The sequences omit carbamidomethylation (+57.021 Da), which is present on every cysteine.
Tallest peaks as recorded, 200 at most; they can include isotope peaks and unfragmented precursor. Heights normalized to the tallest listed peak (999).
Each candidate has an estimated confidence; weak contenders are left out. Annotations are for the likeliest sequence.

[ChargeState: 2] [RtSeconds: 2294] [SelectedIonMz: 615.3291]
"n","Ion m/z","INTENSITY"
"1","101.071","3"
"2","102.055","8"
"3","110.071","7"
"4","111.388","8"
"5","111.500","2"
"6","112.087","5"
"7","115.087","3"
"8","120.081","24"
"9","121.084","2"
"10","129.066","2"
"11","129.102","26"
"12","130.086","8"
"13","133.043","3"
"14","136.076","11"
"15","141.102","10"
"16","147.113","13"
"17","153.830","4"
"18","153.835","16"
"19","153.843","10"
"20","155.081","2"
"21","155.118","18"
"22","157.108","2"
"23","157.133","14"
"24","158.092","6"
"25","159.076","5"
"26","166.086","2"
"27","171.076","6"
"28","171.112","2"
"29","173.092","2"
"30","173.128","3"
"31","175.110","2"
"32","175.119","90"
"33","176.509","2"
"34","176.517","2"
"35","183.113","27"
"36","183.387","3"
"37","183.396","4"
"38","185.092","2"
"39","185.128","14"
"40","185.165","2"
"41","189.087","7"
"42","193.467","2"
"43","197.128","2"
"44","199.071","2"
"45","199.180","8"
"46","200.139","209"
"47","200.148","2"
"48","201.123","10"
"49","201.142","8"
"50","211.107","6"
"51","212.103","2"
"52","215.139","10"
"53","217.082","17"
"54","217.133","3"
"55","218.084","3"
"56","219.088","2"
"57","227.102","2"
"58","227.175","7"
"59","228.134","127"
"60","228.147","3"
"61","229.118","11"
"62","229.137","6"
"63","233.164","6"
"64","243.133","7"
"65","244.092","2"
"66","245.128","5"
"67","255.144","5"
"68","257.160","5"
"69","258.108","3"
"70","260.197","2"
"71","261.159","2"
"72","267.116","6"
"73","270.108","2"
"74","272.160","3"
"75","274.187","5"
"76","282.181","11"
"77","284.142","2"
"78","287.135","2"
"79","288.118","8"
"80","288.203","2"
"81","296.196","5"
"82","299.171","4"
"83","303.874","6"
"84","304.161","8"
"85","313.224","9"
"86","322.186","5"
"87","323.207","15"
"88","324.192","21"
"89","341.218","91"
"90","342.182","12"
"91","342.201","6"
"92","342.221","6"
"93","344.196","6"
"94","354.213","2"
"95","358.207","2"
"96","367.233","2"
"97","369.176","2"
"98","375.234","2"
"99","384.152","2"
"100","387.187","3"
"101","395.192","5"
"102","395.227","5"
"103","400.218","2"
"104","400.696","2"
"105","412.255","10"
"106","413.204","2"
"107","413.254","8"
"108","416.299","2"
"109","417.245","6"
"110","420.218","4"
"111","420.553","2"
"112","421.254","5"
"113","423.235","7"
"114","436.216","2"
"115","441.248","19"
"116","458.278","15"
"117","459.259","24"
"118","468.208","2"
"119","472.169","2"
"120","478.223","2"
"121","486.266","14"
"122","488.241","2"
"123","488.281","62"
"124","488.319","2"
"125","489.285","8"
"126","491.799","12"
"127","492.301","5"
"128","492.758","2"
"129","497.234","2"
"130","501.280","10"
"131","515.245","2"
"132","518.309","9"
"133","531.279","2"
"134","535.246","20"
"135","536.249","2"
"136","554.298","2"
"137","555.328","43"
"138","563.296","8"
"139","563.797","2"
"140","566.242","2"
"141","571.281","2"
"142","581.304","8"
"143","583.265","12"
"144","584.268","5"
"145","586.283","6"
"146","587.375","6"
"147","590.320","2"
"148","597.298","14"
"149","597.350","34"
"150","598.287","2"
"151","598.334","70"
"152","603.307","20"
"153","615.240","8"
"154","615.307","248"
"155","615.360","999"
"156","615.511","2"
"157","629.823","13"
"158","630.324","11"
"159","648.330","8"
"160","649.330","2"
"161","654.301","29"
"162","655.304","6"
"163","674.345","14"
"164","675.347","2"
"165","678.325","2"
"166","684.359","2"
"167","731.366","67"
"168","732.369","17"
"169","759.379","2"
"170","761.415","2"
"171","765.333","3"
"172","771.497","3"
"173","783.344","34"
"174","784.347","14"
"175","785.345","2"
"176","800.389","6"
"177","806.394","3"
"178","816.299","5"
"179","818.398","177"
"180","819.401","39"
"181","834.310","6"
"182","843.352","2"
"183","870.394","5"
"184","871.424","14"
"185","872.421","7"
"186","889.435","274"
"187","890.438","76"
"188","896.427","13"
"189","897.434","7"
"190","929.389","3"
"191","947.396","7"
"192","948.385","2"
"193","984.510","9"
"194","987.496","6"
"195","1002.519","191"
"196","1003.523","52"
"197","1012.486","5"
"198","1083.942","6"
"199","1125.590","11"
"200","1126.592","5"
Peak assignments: 889.435 (y9), 200.139 (a2), 1002.519 (y10), 818.398 (y8), 228.134 (b2), 341.218 (b3), 175.119 (y1), 890.438 (y9 isotope), 731.366 (y7), 488.281 (y4), 1003.523 (y10 isotope), 819.401 (y8 isotope), 324.192 (b3-17), 603.307 (y5), 732.369 (y7 isotope), 323.207 (b3-18), 185.128 (internal LA), 674.345 (y6), 871.424 (y9-18), 157.133 (internal LA-28), 215.139 (internal IE-28), 412.255 (b4), 313.224 (a3), 984.510 (y10-18), 199.180 (internal LL-28), 304.161 (y2), 201.142 (a2 isotope), 102.055 (immonium E), 489.285 (y4 isotope), 227.175 (internal LL), 243.133 (internal IE), 872.421 (y9-18 isotope), 229.137 (b2 isotope), 158.092 (y1-17), 342.221 (b3 isotope), 211.107 (b2-17), 800.389 (y8-18), 586.283 (y5-17), 417.245 (y3), 112.087 (immonium R-17), 159.076 (internal AS), 395.227 (b4-17), 272.160 (internal LAS), 101.071 (internal GA-28), 258.108 (internal ADA), 436.216 (y9-18^2), 129.066 (internal GA), 400.218 (y3-17), 492.758 (y10-18^2), 157.108 (y1-18), 675.347 (y6 isotope), 287.135 (y2-17), 244.092 (internal GAD), 400.696 (y8-18^2)
Best match: NLLASGADAIER (99%)
Formula: C51H88N16O19; Precursor error: +2.0 ppm; Intensity explained: 44%; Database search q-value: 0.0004; Taxon: Homo sapiens; Order not shown by the fragments: N1-L2

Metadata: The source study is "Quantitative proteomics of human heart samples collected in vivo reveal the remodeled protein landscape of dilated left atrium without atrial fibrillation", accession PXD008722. The sample material stems from Homo sapiens. The proteins were cleaved with trypsin. The instrument was Q Exactive, and the fragmentation method was HCD.